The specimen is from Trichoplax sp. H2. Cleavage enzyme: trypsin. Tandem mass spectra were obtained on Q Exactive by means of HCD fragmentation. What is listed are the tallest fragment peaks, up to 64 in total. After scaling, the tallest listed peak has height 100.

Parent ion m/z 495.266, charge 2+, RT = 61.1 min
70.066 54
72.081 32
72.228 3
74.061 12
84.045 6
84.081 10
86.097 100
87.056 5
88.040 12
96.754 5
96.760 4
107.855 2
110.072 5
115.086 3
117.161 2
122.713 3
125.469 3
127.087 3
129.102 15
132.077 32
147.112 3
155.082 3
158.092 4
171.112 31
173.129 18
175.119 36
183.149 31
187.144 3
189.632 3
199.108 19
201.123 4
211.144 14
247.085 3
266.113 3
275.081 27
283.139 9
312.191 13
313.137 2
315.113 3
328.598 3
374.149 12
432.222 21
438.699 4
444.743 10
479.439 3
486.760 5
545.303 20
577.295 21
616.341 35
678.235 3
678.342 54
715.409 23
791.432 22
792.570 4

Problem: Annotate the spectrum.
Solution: 175.119 [y1]; 577.295 [y5]; 678.342 [y6]; 791.432 [y7]; 444.743 [y8++]; 199.108 [b2]; 312.191 [b3]; 158.092 [y1-NH3]; 74.061 [a1]; 171.112 [a2]; 183.149 [PI-CO internal]; 211.144 [PI internal]; 70.066 [Imm-P]; 72.081 [Imm-V]; 84.045 [Imm-E-H2O]; 86.097 [Imm-L/I]

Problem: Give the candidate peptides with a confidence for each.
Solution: {"TPITSSVER": "95%"}
Another precursor seems to contribute: NC(+57.02)VAIAADR, 2+, precursor 495.24. Ions: 275.081 [b2]; 374.149 [b3]; 432.222 [y4]; 545.303 [y5]; 616.341 [y6]; 715.409 [y7]